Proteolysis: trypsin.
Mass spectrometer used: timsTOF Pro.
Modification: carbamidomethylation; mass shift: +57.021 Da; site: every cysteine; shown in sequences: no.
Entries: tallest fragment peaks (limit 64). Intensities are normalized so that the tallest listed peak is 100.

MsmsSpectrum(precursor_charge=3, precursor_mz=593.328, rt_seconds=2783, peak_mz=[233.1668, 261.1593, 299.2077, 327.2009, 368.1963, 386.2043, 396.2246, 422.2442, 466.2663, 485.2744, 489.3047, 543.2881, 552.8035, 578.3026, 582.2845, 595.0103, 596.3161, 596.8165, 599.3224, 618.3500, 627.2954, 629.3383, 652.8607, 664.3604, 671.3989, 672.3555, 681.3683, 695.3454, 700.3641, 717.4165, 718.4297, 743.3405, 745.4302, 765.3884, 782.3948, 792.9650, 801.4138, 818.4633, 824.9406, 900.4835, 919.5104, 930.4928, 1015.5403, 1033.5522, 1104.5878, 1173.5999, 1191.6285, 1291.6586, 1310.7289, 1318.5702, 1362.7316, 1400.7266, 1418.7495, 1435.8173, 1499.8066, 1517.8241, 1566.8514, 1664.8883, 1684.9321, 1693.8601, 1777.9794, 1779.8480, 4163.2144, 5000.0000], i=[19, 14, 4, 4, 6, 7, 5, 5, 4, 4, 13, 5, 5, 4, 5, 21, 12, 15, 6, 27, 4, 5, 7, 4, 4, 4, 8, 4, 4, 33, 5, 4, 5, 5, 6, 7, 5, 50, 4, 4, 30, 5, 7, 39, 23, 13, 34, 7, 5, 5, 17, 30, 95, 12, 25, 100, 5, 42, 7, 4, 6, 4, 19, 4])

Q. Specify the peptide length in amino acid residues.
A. Its length is 17 residues.

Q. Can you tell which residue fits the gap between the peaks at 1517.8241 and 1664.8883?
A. Difference 147.0642, in line with phenylalanine (F) (residue mass 147.0684).

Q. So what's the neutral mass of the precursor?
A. Using (m/z − 1.00728) × 3, the mass is 1776.962 Da.

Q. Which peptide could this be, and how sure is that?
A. IFVGGLSANTTVEDVKK [99%]

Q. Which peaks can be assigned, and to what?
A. 1517.8241 is y15, 1418.7495 is y14, 818.4633 is y7, 1664.8883 is y16, 1033.5522 is y9, 1191.6285 is y11, 717.4165 is y6, 919.5104 is y8, 1400.7266 is y14-H2O, 618.3500 is y5, 1499.8066 is y15-H2O, 1104.5878 is y10, 233.1668 is a2, 596.8165 is y11++ M+1, 261.1593 is b2, 489.3047 is y4, 1173.5999 is y11-H2O, 596.3161 is y11++, 681.3683 is y13++, 386.2043 is int(LSAN), 1015.5403 is y9-H2O, 652.8607 is y12++, 1777.9794 is parent, 552.8035 is y10++, 745.4302 is b8, 672.3555 is y13-H2O++, 327.2009 is int(VGGL)